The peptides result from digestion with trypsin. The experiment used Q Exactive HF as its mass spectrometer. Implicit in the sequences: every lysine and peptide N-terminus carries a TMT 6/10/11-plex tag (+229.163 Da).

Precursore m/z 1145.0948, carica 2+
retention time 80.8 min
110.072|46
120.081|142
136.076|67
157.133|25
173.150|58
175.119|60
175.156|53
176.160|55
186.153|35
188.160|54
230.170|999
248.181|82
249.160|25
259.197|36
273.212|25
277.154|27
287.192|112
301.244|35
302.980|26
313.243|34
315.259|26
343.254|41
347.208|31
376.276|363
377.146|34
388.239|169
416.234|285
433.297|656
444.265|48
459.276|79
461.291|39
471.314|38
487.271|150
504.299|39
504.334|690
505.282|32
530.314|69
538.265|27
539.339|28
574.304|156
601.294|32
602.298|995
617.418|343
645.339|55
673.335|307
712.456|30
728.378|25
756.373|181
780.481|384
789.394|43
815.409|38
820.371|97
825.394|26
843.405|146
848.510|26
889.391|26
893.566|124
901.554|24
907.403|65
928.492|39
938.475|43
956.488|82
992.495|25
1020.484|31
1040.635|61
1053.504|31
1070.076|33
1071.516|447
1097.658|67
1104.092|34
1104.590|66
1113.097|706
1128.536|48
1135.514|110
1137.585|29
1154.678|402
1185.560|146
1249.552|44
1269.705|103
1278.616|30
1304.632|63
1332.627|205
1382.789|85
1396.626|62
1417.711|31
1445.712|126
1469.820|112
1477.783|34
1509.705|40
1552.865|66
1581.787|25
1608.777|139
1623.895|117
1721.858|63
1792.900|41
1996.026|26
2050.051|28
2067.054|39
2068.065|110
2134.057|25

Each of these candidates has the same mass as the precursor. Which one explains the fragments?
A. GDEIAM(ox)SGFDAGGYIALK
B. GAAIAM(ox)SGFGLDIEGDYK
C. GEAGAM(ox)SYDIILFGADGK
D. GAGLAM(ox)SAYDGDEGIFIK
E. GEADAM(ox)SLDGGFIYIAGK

Answer: E
Matches among the b and y ions: 4 for A, 3 for B, 5 for C, 2 for D and 24 for E.

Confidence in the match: 99%
Labelled peaks: 120.081 is F immonium; 136.076 is Y immonium; 230.170 is cleaved tag; 249.160 is int(IY-CO); 259.197 is a1; 277.154 is int(IY); 287.192 is b1; 376.276 is y1; 377.146 is int(DGGF); 388.239 is a2; 416.234 is b2; 433.297 is y2; 459.276 is a3; 487.271 is b3; 504.334 is y3; 574.304 is a4; 602.298 is b4; 617.418 is y4; 645.339 is a5; 673.335 is b5; 756.373 is b6-CH4SO; 780.481 is y5; 820.371 is b6; 843.405 is b7-CH4SO; 889.391 is b7-H2O; 893.566 is y6; 907.403 is b7; 956.488 is b8-CH4SO; 992.495 is a8; 1020.484 is b8; 1040.635 is y7; 1071.516 is b9-CH4SO; 1097.658 is y8; 1113.097 is parent-CH4SO++; 1128.536 is b10-CH4SO; 1135.514 is b9; 1154.678 is y9; 1185.560 is b11-CH4SO; 1249.552 is b11; 1269.705 is y10; 1332.627 is b12-CH4SO; 1382.789 is y11; 1396.626 is b12; 1445.712 is b13-CH4SO; 1469.820 is y12; 1509.705 is b13; 1552.865 is y13-CH4SO; 1608.777 is b14-CH4SO; 1623.895 is y14-CH4SO; 1721.858 is b15-CH4SO; 1792.900 is b16-CH4SO